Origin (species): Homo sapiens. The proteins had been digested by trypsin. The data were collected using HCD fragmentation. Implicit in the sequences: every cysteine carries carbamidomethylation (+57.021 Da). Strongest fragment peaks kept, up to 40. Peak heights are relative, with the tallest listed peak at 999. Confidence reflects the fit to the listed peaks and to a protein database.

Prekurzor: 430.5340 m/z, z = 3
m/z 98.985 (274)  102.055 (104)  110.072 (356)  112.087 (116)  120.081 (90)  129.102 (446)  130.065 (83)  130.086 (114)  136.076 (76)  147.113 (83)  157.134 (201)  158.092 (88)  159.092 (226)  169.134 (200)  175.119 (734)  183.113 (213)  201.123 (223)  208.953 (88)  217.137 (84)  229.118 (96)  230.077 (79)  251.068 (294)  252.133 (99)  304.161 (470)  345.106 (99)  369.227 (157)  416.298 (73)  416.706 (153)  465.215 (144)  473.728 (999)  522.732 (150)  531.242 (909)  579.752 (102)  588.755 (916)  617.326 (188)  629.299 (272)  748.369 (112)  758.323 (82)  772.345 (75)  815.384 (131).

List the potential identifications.
LDN[Deamidated]NWGREER (confidence 98%)

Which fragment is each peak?
102.055 = Imm-E; 112.087 = Imm-R-17; 158.092 = y1-17; 159.092 = Imm-W; 175.119 = y1; 201.123 = a2; 229.118 = b2; 230.077 = internal N[Deamidated]N; 304.161 = y2; 345.106 = internal DN[Deamidated]N; 416.706 = y6^2+; 465.215 = y7-17^2+; 473.728 = y7^2+; 522.732 = y8-17^2+; 531.242 = y8^2+; 579.752 = y9-18^2+; 588.755 = y9^2+; 629.299 = y5-17; 815.384 = y6-17

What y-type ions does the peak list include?
y1, y2, y6, y7, y8 and y9.

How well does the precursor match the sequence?
Theory gives m/z 430.5338; the error is then +0.4 ppm.

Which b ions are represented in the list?
b2.